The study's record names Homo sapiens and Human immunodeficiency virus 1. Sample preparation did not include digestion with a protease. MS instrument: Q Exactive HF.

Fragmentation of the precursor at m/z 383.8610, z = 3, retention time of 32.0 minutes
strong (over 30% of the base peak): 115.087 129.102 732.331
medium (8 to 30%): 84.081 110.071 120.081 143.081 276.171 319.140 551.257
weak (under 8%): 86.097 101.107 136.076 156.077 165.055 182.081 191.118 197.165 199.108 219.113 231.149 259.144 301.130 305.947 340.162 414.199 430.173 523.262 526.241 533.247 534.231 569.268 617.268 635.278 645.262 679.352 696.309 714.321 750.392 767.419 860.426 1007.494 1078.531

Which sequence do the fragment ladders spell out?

The neutral mass calculated from the precursor m/z 383.8610 and charge 3+ is 1148.561 Da.

Here is the y series, read from the C-terminus and starting from water plus a proton (19.018):
y1 182.081: +163.063 = Y
y2 319.140: +137.059 = H
y4 534.231: +215.091 = a gap that could be N + T, or Q + S
y5 635.278: +101.047 = T
y6 732.331: +97.053 = P
y7 860.426: +128.095 = K
y8 1007.494: +147.068 = F
y9 1078.531: +71.037 = A
From the end of the y ladder to the whole peptide (MH+): 71.04 = A

Together the steps give AAFKPT<gap 215.091>HY, with each open stretch written as its mass.

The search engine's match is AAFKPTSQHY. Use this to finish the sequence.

215.091 Da is SQ, whose residues add up to 215.091.
The peptide's calculated mass is 1148.561 Da.

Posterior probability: 0.99
Peaks accounted for:
732.331 → y6
115.087 → a2
84.081 → imm K-NH3
143.081 → b2
110.071 → imm H
319.140 → y2
276.171 → internal FK
120.081 → imm F
551.257 → internal PTSQH
860.426 → y7
714.321 → y6-H2O
191.118 → internal AF-CO
534.231 → y4
136.076 → imm Y
635.278 → y5
414.199 → internal PTSQ
1078.531 → y9
182.081 → y1
430.173 → y3-NH3
1007.494 → y8
617.268 → y5-H2O
301.130 → y2-H2O
199.108 → internal PT
101.107 → imm K
219.113 → internal AF